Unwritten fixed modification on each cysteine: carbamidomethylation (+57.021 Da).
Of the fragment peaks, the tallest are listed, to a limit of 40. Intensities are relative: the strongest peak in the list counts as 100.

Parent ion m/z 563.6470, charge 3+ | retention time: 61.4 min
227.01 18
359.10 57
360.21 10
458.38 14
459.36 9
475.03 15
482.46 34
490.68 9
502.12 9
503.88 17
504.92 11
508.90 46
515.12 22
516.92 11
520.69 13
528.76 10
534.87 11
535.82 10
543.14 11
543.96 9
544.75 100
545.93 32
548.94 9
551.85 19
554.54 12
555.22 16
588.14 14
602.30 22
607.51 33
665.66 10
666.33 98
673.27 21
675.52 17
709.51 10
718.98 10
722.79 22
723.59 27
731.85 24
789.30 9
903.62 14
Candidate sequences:
1) ILTFDQ[Deamidated]LALESPKGR (50%)
2) ILTFDQLALESPKGR isolated at M+1 (15%)
3) none of these (35%)
Neutral mass: 1687.919 Da
Assignments for the leading candidate: b2 (227.01) | b4 (475.03) | b9 2+ (508.90) | b12 2+ (665.66) | y6 (673.27) | y13 2+ (731.85)

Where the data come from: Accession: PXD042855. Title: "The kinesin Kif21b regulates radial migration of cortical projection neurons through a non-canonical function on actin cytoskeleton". The sample was prepared from Mus musculus. Experimental condition: material: brain cortex; time: embryonic day 18. Proteins were proteolysed with trypsin. Measured on Orbitrap Exploris 480 (CID). Fragment tolerance: 0.5 m/z.